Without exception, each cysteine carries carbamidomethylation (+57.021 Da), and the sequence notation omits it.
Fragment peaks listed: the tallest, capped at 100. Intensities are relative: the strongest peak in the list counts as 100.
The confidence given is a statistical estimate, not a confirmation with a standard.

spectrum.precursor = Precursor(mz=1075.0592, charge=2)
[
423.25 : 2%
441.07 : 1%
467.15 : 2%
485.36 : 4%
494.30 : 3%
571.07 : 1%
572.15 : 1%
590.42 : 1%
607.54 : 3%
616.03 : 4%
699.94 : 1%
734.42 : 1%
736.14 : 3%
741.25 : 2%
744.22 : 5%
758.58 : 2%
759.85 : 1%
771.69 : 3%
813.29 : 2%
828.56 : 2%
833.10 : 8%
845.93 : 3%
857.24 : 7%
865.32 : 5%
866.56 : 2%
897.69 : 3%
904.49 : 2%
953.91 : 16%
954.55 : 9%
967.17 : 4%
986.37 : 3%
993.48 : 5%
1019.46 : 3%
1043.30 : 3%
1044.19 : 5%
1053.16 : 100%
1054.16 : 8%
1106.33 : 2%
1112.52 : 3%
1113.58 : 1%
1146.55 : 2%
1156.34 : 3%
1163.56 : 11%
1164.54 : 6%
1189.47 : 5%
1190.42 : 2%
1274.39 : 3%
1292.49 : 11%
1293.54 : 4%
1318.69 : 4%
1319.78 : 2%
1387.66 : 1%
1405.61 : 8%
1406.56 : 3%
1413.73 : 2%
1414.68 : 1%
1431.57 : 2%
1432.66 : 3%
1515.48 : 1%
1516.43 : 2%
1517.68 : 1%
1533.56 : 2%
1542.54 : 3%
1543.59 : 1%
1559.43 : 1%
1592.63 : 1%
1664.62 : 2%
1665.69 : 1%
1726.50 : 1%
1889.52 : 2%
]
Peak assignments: 423.25 is y3 +YLK | 494.30 is y4 +A | 736.14 is y6 +EL | 865.32 is y7 +E | 993.48 is y8 +K | 1106.33 is y9 +L | 1163.56 is y10 +G | 1292.49 is y11 +E | 1405.61 is y12 +I | 1664.62 is y14 +MQ | 833.10 is y14^2 | 953.91 is y16^2 +LE | 616.03 is b5 | 744.22 is b6 +Q | 857.24 is b7 +I | 986.37 is b8 +E | 1043.30 is b9 +G | 1156.34 is b10 +L | 1542.54 is b13 +KEE | 1164.54 is y10 iso1 | 1293.54 is y11 iso1 | 1406.56 is y12 iso1 | 1543.59 is b13 iso1 | 1665.69 is y14 iso1
Top candidate: [Delta:H(2)C(2)]-TDLEMQIEGLKEELAYLK (probable)
Calculated monoisotopic mass: 2148.1024 Da
Error: +0.7 ppm
Cleavages seen: 13 of 17
From protein: Keratin, type I cytoskeletal 19 (KRT19, P08727)

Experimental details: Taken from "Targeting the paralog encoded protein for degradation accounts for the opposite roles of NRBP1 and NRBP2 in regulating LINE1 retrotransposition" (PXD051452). The sample analysed here came from Homo sapiens. The sample: strain: MCF-7; material: cells; extract: immunoprecipitate, in-gel trypsin digest. Digestion enzyme: trypsin. MS2 resolution: low (0.5 m/z tolerance).